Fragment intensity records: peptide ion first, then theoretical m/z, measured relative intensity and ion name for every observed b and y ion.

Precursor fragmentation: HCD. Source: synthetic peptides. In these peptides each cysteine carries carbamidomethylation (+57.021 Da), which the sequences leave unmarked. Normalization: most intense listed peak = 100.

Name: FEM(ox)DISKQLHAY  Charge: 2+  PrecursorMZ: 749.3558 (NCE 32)
-----
• 182.081 : 98 (y1)
• 253.118 : 22 (y2)
• 277.118 : 99 (b2)
• 390.177 : 64 (y3)
• 424.154 : 19 (b3)
• 503.261 : 18 (y4)
• 539.181 : 62 (b4)
• 611.300 : 40 (y10^2+)
• 623.300 : 22 (b10^2+)
• 631.320 : 23 (y5)
• 652.265 : 22 (b5)
• 658.819 : 23 (b11^2+)
• 759.415 : 37 (y6)
• 846.447 : 100 (y7)
• 959.531 : 24 (y8)
• 995.450 : 16 (b8)
• 1074.558 : 35 (y9)
• 1108.534 : 30 (b9)
-----

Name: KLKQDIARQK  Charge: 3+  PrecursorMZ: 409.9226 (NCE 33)
-----
• 147.113 : 7 (y1)
• 242.186 : 25 (b2)
• 251.658 : 7 (y4^2+)
• 307.187 : 6 (b5^2+)
• 308.200 : 21 (y5^2+)
• 365.714 : 3 (y6^2+)
• 429.743 : 19 (y7^2+)
• 431.272 : 18 (y3)
• 493.791 : 47 (y8^2+)
• 502.310 : 100 (y4)
• 541.327 : 5 (b9^2+)
• 550.333 : 39 (y9^2+)
• 613.367 : 20 (b5)
• 615.394 : 46 (y5)
• 730.421 : 56 (y6)
• 858.479 : 70 (y7)
-----

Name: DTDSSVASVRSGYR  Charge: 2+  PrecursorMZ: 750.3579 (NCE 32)
-----
• 175.119 : 10 (y1)
• 217.082 : 3 (b2)
• 332.109 : 4 (b3)
• 395.204 : 1 (y3)
• 412.722 : 2 (y7^2+)
• 419.141 : 2 (b4)
• 448.241 : 3 (y8^2+)
• 482.236 : 6 (y4)
• 497.775 : 2 (y9^2+)
• 506.173 : 1 (b5)
• 541.291 : 3 (y10^2+)
• 584.807 : 100 (y11^2+)
• 642.321 : 6 (y12^2+)
• 676.278 : 1 (b7)
• 692.844 : 89 (y13^2+)
• 737.405 : 1 (y6)
• 824.437 : 1 (y7)
• 895.474 : 2 (y8)
• 1018.480 : 2 (b10)
• 1162.533 : 1 (b12)
• 1325.597 : 4 (b13)
-----

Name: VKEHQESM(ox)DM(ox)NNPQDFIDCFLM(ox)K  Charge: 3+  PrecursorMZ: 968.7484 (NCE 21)
-----
• 147.113 : 6 (y1)
• 294.148 : 9 (y2)
• 407.232 : 5 (y3)
• 494.272 : 4 (b4)
• 554.301 : 8 (y4)
• 624.255 : 4 (b10^2+)
• 681.277 : 9 (b11^2+)
• 714.331 : 16 (y5)
• 715.328 : 82 (y11^2+)
• 738.298 : 100 (b12^2+)
• 751.373 : 10 (b6)
• 772.350 : 8 (y12^2+)
• 786.825 : 8 (b13^2+)
• 829.358 : 24 (y6)
• 829.371 : 24 (y13^2+)
• 850.854 : 25 (b14^2+)
• 902.889 : 12 (y14^2+)
• 908.367 : 41 (b15^2+)
• 942.442 : 20 (y7)
• 960.402 : 13 (y15^2+)
• 981.901 : 26 (b16^2+)
• 1038.443 : 29 (b17^2+)
• 1077.436 : 8 (y17^2+)
• 1089.511 : 21 (y8)
• 1095.957 : 18 (b18^2+)
• 1100.468 : 8 (b9)
• 1141.957 : 3 (y18^2+)
• 1175.972 : 4 (b19^2+)
• 1204.538 : 18 (y9)
• 1205.987 : 6 (y19^2+)
• 1249.506 : 8 (b20^2+)
• 1274.516 : 4 (y20^2+)
• 1306.049 : 13 (b21^2+)
• 1332.596 : 3 (y10)
• 1339.037 : 3 (y21^2+)
• 1379.566 : 4 (b22^2+)
• 1429.649 : 32 (y11)
• 1475.589 : 23 (b12)
-----